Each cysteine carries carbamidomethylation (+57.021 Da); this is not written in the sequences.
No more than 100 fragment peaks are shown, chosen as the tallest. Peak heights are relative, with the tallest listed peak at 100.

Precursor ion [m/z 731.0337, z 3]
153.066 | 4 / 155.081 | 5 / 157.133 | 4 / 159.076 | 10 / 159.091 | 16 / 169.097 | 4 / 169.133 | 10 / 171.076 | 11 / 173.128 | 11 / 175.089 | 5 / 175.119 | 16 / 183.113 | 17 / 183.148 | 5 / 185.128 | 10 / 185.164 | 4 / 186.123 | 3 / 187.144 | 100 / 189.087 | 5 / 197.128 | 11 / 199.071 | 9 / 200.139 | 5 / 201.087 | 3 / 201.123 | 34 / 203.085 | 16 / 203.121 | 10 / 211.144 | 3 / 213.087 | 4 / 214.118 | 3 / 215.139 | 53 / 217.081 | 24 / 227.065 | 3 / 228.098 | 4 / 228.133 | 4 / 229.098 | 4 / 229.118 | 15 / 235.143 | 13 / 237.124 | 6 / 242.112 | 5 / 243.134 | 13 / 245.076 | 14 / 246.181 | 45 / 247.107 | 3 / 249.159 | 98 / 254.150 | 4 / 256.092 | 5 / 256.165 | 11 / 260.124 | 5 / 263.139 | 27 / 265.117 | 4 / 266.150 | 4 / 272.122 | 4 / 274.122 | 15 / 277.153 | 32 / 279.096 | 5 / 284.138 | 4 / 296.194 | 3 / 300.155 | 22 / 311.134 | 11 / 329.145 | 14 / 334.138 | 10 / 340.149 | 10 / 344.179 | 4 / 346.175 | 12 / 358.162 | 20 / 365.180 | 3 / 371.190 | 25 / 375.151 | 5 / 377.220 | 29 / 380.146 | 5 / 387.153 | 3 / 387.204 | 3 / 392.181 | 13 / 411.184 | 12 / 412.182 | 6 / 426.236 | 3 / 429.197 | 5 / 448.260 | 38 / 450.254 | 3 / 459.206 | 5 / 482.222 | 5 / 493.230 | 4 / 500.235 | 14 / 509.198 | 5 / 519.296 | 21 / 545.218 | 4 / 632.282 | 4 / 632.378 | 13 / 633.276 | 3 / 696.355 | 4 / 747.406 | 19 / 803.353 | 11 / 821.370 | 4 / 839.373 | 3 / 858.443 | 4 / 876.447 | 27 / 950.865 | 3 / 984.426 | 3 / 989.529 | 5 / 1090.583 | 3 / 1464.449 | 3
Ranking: {"LYDTGTSTYVTLEDLAAMVK": "very strong"}
Mods: none
Elemental formula: C97H155N21O34S
Theoretical neutral mass: 2190.0766 Da
Precursor mass error: +1.2 ppm
Share of listed intensity explained: 42%
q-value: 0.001
Ions assigned: 242.112 internal TGT-18 | 246.181 y2 | 249.159 a2 | 256.165 internal LAA | 260.124 internal TGT | 274.122 internal AAM | 277.153 b2 | 300.155 internal DLA | 340.149 internal LED-18 | 344.179 internal TLE | 358.162 internal LED | 371.190 internal DLAA | 375.151 internal DTGT | 377.220 y3 | 380.146 internal YDT | 387.204 internal LAAM | 392.181 b3 | 429.197 internal EDLA | 448.260 y4 | 459.206 internal TLED | 493.230 b4 | 519.296 y5 | 632.378 y6 | 747.406 y7 | 821.370 b8-18 | 839.373 b8 | 858.443 y8-18 | 876.447 y8 | 984.426 b9-18 | 989.529 y9 | 1090.583 y10

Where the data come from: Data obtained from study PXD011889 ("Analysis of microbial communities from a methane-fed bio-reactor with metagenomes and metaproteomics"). Urea lysis with sonication, reduction/alkylation, two-step trypsin digestion, high-pH reverse-phase fractionation pooled into four fractions; nanoLC (EASY-nLC 1000) C18 gradient, NSI, Q Exactive Plus data-dependent MS/MS (top 20). Sample conditions: organism: bioreactor microbial community (Methylocystis, Pseudoxanthomonas, Meiothermus); treatment: methane with selenate as electron acceptor. Digestion: trypsin. These are HCD spectra acquired on Q Exactive Plus.